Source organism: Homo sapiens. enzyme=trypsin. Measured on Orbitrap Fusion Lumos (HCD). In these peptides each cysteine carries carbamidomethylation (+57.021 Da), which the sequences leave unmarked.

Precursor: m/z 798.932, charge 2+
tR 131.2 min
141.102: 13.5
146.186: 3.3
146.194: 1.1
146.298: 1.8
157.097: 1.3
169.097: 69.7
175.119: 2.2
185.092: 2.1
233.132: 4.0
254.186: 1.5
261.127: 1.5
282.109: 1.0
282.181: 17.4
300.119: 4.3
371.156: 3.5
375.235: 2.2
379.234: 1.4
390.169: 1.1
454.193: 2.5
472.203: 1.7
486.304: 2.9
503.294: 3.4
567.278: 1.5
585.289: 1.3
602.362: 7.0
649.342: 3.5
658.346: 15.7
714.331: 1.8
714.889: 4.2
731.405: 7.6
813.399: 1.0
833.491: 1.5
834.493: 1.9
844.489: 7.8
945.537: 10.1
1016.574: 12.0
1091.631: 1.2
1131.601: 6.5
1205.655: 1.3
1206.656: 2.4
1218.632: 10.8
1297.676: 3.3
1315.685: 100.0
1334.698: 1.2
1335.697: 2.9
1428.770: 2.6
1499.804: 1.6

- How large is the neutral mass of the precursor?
  By the relation M = (m/z − 1.00728) × 2, M is 1595.849 Da.

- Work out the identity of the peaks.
  a2+ 141.102; int(PS-CO) 157.097; b2+ 169.097; y1+ 175.119; int(PS) 185.092; a3+ 254.186; int(PSD-H2O) 282.109; b3+ 282.181; int(PSD) 300.119; int(PSDA) 371.156; y3+ 375.235; b4+ 379.234; int(PSDAT) 472.203; y4+ 503.294; int(PSDATL) 585.289; y5+ 602.362; y12-H2O++ 649.342; y12++ 658.346; y13++ 714.889; y6+ 731.405; y7+ 844.489; y8+ 945.537; y9+ 1016.574; y10+ 1131.601; y11+ 1218.632; y12-H2O+ 1297.676; y12+ 1315.685; y13+ 1428.770; y14+ 1499.804

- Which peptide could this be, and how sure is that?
  PAIPSDATLEVQSLR (firm)